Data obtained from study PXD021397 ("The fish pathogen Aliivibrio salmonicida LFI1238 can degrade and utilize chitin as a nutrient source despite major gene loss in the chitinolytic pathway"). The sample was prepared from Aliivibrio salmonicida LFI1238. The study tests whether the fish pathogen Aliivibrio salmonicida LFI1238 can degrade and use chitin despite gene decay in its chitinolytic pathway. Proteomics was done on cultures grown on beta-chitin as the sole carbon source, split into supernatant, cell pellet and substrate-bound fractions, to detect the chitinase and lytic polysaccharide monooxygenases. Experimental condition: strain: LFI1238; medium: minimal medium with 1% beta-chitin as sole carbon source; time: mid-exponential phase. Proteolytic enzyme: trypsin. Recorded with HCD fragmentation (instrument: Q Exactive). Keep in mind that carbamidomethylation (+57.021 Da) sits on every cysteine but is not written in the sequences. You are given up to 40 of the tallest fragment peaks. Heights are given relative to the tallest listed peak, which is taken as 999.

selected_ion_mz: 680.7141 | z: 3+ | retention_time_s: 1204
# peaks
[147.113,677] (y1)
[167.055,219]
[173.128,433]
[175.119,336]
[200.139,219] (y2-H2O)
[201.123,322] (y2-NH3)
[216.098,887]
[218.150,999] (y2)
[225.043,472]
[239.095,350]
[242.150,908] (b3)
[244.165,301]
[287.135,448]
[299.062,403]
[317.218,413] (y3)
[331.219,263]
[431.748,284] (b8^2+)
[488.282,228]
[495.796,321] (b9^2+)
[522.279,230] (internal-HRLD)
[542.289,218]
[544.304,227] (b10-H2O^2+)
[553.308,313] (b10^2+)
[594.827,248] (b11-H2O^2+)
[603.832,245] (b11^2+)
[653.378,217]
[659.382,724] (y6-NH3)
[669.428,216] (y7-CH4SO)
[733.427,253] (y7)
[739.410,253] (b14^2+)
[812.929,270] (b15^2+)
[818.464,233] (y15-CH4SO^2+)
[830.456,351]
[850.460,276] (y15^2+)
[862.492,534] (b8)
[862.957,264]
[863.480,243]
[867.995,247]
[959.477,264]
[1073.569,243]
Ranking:
#1 AGIVHRLDKDTTGLM[Oxidation]VVAK, probability 0.99
Mods: oxidation on M15 | Calculated monoisotopic mass: 2039.1197 Da | Precursor mass error: +0.4 ppm | Intensity explained: 56% | Backbone bonds with an ion: 12 of 18 | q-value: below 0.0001 | Species: Aliivibrio salmonicida | Precursor neutral mass: 2039.120 Da | Stretches of unproven order: A1-I3, H5-D8, G13-L14